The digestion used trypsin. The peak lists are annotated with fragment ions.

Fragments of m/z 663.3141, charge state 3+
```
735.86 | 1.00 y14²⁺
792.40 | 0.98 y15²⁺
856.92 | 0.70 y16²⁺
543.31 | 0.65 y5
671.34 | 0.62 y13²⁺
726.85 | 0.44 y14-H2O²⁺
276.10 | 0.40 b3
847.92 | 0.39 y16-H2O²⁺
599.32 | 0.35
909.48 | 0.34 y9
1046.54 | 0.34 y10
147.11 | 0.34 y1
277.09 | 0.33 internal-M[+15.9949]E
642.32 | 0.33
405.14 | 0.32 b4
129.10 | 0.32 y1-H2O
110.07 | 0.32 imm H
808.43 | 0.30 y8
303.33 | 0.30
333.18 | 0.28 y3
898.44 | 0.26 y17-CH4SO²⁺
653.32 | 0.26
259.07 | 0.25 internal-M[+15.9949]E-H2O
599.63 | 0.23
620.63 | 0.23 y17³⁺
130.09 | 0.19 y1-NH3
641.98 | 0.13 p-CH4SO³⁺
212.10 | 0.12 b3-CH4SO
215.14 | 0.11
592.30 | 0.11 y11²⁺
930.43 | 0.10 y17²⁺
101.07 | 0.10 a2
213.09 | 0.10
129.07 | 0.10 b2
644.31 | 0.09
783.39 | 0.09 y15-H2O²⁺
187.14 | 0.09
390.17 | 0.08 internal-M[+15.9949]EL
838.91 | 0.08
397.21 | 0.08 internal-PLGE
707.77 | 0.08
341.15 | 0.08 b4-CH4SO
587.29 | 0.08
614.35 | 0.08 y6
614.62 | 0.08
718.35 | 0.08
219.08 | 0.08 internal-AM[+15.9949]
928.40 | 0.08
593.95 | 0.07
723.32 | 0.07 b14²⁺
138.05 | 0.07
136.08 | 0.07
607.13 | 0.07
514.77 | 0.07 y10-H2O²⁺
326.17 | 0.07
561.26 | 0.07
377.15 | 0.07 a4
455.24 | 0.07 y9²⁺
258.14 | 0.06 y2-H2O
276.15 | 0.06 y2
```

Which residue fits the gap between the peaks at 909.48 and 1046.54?
The gap is 137.06, which matches histidine (H), residue mass 137.06.

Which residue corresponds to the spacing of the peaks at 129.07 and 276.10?
The separation is 147.03, consistent with methionine (M) with oxidation at residue mass 147.04.

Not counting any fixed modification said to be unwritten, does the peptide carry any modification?
Yes, the peptide carries oxidation on M3.

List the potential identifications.
GAM[+15.9949]ELEGTHHTHGAPLGEK
Reliability: firm
Alternative assignments: none in contention